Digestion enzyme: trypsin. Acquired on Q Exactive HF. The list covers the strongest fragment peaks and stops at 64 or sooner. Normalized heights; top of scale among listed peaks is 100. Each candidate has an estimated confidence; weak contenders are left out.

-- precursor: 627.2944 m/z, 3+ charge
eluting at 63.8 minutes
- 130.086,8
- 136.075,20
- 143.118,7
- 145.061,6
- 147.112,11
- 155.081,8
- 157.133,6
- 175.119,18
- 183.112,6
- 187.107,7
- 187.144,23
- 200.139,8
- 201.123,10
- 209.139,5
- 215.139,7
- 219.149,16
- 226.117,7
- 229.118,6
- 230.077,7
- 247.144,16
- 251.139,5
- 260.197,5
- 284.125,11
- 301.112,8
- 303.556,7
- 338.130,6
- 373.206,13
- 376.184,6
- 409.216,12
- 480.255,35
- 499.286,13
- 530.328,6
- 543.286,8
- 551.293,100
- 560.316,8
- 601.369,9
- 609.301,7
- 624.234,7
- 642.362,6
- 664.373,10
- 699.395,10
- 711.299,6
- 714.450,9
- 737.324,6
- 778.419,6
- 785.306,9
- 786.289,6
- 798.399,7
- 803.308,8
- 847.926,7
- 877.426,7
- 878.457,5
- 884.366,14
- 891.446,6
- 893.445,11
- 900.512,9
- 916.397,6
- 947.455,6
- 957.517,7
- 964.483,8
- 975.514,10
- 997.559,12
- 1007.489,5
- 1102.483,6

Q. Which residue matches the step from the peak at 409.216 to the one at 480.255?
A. For a gap of 71.039, the match is alanine (A), with residue mass 71.037.

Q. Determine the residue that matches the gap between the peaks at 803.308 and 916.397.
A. That is a gap of 113.089, so it matches leucine or isoleucine (L/I) (residue mass 113.084).

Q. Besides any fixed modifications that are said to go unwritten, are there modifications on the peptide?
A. Negative.

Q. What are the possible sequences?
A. SGANDQETLADNIAAFSR (prob. 90%)

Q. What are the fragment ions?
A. 145.061 = b2; 175.119 = y1; 301.112 = int AND; 409.216 = y3; 480.255 = y4; 551.293 = y5; 664.373 = y6; 778.419 = y7; 785.306 = b8-H2O; 786.289 = b8-NH3; 803.308 = b8; 893.445 = y8; 916.397 = b9; 947.455 = y9-NH3; 964.483 = y9

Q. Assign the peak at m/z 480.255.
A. The peak at m/z 480.255 is assigned to y4, which represents the last 4 residues (AFSR), charge 1+.

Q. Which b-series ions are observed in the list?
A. b2, b8 and b9.

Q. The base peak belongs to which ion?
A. The identity of the m/z 551.293 peak is y5: the last 5 residues (AAFSR), charge 1+.

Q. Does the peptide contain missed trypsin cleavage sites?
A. There are none.